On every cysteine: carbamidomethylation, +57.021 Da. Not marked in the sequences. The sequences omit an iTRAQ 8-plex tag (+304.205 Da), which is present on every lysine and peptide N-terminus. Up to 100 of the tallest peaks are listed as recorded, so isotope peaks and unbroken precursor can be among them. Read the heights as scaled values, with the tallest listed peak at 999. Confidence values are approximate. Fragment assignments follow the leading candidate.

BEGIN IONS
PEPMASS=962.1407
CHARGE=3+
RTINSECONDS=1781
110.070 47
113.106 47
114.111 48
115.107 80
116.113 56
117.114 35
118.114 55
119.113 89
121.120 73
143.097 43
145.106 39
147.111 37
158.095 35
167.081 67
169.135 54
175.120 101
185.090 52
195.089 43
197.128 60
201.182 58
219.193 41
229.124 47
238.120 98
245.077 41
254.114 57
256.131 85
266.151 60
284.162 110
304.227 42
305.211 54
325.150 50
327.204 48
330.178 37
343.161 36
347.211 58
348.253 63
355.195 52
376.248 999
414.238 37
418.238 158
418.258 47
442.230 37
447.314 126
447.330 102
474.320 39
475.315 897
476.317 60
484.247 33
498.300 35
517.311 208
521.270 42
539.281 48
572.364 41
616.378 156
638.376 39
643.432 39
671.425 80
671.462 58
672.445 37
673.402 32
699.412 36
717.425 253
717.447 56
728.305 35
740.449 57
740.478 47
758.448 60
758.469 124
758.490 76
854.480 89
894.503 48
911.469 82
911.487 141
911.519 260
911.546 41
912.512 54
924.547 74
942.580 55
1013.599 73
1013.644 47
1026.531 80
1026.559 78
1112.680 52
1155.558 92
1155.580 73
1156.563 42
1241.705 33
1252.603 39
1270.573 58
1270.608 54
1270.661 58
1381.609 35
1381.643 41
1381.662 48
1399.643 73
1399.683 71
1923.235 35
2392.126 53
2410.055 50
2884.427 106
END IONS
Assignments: y1 +R = 175.120, y4 +ATA = 418.238, y5 +V = 517.311, y6 +V = 616.378, y7 +T = 717.425, y8 +H = 854.480, y9 +G = 911.519, y10 +D = 1026.531, y11 +E = 1155.580, y12 +D = 1270.608, y13 +E = 1399.643, y23 = 2410.055, b1 +A = 376.248, b2 +V = 475.315, b3 +P = 572.364, b4 +V = 671.425, b5 +S = 758.469, b8 +PSA = 1013.599, b9 +V = 1112.680, b10 +E = 1241.705, y1-NH3 = 158.095, y3-NH3 = 330.178, y7-H2O = 699.412, y12-H2O = 1252.603, y13-H2O = 1381.643, y23-H2O = 2392.126, b5-H2O = 740.449, b7-H2O = 924.547, a1 = 348.253, a2 = 447.330, internal-SP-H2O = 167.081, internal-VP-CO = 169.135, internal-SP = 185.090, internal-GH = 195.089, internal-VP = 197.128, internal-PSA-H2O = 238.120, internal-ED = 245.077, internal-PSA = 256.131, internal-PVS-H2O = 266.151, internal-PVS = 284.162, internal-SPSA = 343.161, internal-PSAV = 355.195, internal-PVSPSA = 539.281, immonium H = 110.070, whole tag = 305.211, reporter = 113.106, reporter = 114.111, reporter = 115.107, reporter = 116.113, reporter = 117.114, reporter = 118.114, reporter = 119.113, reporter = 121.120, b2 iso1 = 476.317
Peptide matches:
1. AVPVSPSAVEEDEDEDGHTVVATAR | 99%
Modifications: only the fixed ones
Molecular formula: C114[13C]7H194N33[15N]O47
Monoisotopic mass: 2883.4041 Da
Error: -1.3 ppm
Matched intensity: 70%
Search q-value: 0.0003
Protein: Tight junction protein 1 (Tjp1, P39447)
Taxon: Mus musculus
Neutral mass: 2883.400 Da
Order taken from the database: P6-A8, E11-D12, A22-A24

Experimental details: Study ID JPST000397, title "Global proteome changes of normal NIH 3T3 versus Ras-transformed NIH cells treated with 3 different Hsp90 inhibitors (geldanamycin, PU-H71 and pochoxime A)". Sampled organism(s): Mus musculus. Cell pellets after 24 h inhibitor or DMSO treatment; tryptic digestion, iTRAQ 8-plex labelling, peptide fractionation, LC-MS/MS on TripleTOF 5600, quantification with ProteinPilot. Recorded for this sample: material: cultured fibroblast cells; time: 24 h treatment; medium: DMEM with 10% fetal bovine serum; mixed in run: normal NIH-3T3 and Ras-transformed NIH-3T3 cells treated with vehicle (DMSO), geldanamycin, PU-H71 or pochoxime A. Enzyme: trypsin. The mass spectrometer used for acquisition was TripleTOF 5600.